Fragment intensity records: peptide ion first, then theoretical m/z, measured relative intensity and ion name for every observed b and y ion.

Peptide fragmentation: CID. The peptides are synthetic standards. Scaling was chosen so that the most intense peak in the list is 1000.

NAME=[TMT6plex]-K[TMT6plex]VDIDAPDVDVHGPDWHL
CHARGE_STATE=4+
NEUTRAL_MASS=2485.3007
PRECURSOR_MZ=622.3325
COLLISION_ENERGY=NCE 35
|Product m/z|INTENSITY|assignment|
|:-:|:-:|:-:|
|269.1608|30|y2|
|294.2177|20|b1++|
|401.2654|220|b3++|
|431.2037|110|y7++|
|455.2401|210|y3|
|457.8074|20|b4++|
|462.8861|20|y12+++|
|480.7379|120|y8++|
|515.3209|230|b5++|
|538.2514|10|y9++|
|550.8394|120|b6++|
|562.6021|10|y15+++|
|570.2671|10|y4|
|587.7856|320|y10++|
|600.9445|40|y16+++|
|607.3367|150|b13+++|
|639.6876|10|b14+++|
|645.2991|10|y11++|
|656.8793|500|b8++|
|667.3198|50|y5|
|678.0299|740|b15+++|
|693.8255|10|y12++|
|706.4135|60|b9++|
|724.3413|200|y6|
|729.3441|30|y13++|
|740.0563|130|b16+++|
|763.9269|1000|b10++|
|785.7426|50|b17+++|
|786.8575|80|y14++|
|801.5234|20|b3|
|813.4612|310|b11++|
|843.3995|40|y15++|
|861.4002|60|y7|
|1029.6345|20|b5|
|1100.6716|20|b6|
END

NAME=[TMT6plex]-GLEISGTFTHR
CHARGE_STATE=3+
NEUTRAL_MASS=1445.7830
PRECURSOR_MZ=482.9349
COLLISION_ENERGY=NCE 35
|Product m/z|INTENSITY|assignment|
|:-:|:-:|:-:|
|156.5926|20|y2++|
|175.1190|80|y1|
|207.1164|10|y3++|
|280.6506|150|y4++|
|312.1779|170|y2|
|331.1745|150|y5++|
|359.6852|360|y6++|
|400.2757|90|b2|
|403.2012|590|y7++|
|413.2256|540|y3|
|459.7432|340|y8++|
|529.3184|1000|b3|
|560.2939|610|y4|
|580.8066|10|y10++|
|636.8429|70|b10++|
|642.4024|850|b4|
|661.3416|170|y5|
|718.3631|420|y6|
|729.4344|290|b5|
|786.4559|220|b6|
|805.3951|330|y7|
|887.5035|100|b7|
|1034.5720|20|b8|
END

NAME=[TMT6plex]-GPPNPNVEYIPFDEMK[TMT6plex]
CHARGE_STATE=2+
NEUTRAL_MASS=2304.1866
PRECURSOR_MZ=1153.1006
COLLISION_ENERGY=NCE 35
|Product m/z|INTENSITY|assignment|
|:-:|:-:|:-:|
|376.2757|50|y1|
|384.2444|10|b2|
|507.3162|90|y2|
|595.3401|190|b4|
|636.3588|270|y3|
|692.3929|20|b5|
|751.3857|50|y4|
|806.4358|80|b6|
|807.4078|30|y11++|
|898.4542|20|y5|
|905.5042|120|b7|
|995.5070|1000|y6|
|1010.0084|790|y15++|
|1034.5469|180|b8|
|1108.5909|130|y7|
|1197.6101|300|b9|
|1271.6543|160|y8|
|1310.6942|520|b10|
|1400.6969|130|y9|
|1499.7654|50|y10|
|1554.8154|20|b12|
|1613.8082|20|y11|
|1669.8423|150|b13|
|1710.8611|190|y12|
|1798.8849|30|b14|
|1824.9039|10|y13|
|1921.9567|20|y14|
|1929.9254|20|b15|
END